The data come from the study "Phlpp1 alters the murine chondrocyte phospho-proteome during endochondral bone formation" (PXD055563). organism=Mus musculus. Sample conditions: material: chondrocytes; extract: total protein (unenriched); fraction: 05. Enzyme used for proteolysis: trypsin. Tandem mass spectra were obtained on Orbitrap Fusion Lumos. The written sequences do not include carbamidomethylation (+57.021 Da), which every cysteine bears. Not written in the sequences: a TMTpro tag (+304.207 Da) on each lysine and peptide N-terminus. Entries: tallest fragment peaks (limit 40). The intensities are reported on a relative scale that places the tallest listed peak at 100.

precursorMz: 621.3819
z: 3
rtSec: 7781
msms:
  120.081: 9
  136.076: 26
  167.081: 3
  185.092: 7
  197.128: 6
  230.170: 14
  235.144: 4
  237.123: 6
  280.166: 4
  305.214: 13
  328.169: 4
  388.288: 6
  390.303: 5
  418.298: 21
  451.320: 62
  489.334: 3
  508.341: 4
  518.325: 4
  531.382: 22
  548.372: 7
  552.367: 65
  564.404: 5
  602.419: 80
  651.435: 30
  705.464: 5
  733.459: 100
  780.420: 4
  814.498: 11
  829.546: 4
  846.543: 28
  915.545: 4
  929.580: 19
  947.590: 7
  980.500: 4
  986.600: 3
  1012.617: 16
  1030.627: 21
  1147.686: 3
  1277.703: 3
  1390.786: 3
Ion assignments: {"y1": 451.320, "y2": 552.367, "y3": 651.435, "y4": 814.498, "y5": 915.545, "b1": 418.298, "b2": 531.382, "b3": 602.419, "b4": 733.459, "b5": 846.543, "b6": 947.590, "b6-H2O": 929.580, "b7-H2O": 1030.627, "a1": 390.303, "a4": 705.464, "Imm-Y": 136.076, "tag ion": 305.214}
Sequences that fit:
1. LLAMLTTYVTK (99%)
Mods: only the fixed ones | Formula: C74[13C]14H150N14[15N]4O22S | Calculated monoisotopic mass: 1861.1244 Da | Mass error: -0.3 ppm | Bond coverage: 10 of 10 | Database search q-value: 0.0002 | Protein: Protein C19orf12 homolog (Q8WUR0) | Organism: Mus musculus | Observed mass: 1861.124 Da | Stretches of unproven order: none